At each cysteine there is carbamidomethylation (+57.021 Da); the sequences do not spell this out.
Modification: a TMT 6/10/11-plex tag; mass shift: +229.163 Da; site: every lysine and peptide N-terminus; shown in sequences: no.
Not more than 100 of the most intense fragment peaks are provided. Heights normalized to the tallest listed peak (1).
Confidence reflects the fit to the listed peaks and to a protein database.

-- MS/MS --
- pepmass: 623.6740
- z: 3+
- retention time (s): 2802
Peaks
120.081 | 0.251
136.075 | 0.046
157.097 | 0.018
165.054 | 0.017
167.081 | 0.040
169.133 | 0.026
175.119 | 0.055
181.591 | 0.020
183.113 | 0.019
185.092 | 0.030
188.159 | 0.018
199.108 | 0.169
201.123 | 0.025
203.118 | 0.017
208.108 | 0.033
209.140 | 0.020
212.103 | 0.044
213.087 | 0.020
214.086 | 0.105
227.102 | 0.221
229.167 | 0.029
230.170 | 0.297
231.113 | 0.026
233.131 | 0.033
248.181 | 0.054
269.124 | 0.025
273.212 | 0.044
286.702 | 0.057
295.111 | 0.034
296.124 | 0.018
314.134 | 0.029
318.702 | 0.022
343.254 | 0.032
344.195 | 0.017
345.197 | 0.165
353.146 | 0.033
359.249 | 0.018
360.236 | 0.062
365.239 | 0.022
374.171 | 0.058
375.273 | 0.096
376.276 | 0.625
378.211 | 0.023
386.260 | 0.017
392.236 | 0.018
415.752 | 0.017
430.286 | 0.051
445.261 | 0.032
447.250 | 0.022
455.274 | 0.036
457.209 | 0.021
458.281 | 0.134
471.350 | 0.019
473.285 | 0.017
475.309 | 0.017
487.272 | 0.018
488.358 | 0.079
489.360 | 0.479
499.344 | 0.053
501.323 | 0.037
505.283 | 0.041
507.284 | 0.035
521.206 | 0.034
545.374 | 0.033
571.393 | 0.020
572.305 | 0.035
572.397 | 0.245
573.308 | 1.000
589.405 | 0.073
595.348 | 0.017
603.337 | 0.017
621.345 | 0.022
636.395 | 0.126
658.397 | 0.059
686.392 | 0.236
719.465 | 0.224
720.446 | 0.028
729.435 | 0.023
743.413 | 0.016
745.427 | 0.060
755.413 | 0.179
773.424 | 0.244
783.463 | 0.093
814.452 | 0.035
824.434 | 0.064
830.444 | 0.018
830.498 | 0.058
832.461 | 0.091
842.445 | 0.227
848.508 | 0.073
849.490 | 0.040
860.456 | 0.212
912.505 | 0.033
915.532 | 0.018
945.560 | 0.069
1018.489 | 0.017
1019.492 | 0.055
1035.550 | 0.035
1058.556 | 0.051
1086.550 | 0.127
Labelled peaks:
- 376.276: y_1
- 489.360: y_2
- 636.395: y_3
- 318.702: y_3 2+
- 783.463: y_4
- 392.236: y_4 2+
- 912.505: y_5
- 505.283: y_6 2+
- 345.197: b_1
- 458.281: b_2
- 573.308: b_3
- 686.392: b_4
- 773.424: b_5
- 860.456: b_6
- 1086.550: b_8
- 359.249: y_1-NH3
- 471.350: y_2-H2O
- 572.397: y_3-CH4SO
- 286.702: y_3-CH4SO 2+
- 719.465: y_4-CH4SO
- 360.236: y_4-CH4SO 2+
- 848.508: y_5-CH4SO
- 945.560: y_6-CH4SO
- 473.285: y_6-CH4SO 2+
- 755.413: b_5-H2O
- 842.445: b_6-H2O
- 430.286: a_2
- 658.397: a_4
- 745.427: a_5
- 832.461: a_6
- 1058.556: a_8
- 157.097: int(SP-CO)
- 167.081: int(SP-H2O)
- 183.113: int(IS-H2O)
- 185.092: int(SP)
- 199.108: int(PE-CO)
- 201.123: int(IS)
- 227.102: int(PE)
- 295.111: int(FM(ox))
- 296.124: int(SPE-H2O)
- 314.134: int(SPE)
- 374.171: int(PEF)
- 521.206: int(PEFM(ox))
- 120.081: immonium F
- 230.170: cleaved tag
Interpretation: DIDISSPEFM(ox)IK, 0.99
PTMs: oxidation on M10
Elemental formula: C78[13C]8H139N15[15N]2O26S
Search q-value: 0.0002
Protein: AHNAK nucleoprotein (Ahnak, A0ABK0LFP9)
Organism: Rattus norvegicus

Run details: Derived from Rattus norvegicus. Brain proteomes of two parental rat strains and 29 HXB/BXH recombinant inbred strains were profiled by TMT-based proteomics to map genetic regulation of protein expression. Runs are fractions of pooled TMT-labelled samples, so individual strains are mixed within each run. Conditions of this sample: material: whole brain. Protease for the digest: trypsin. Instrument and fragmentation method: Orbitrap Fusion, HCD.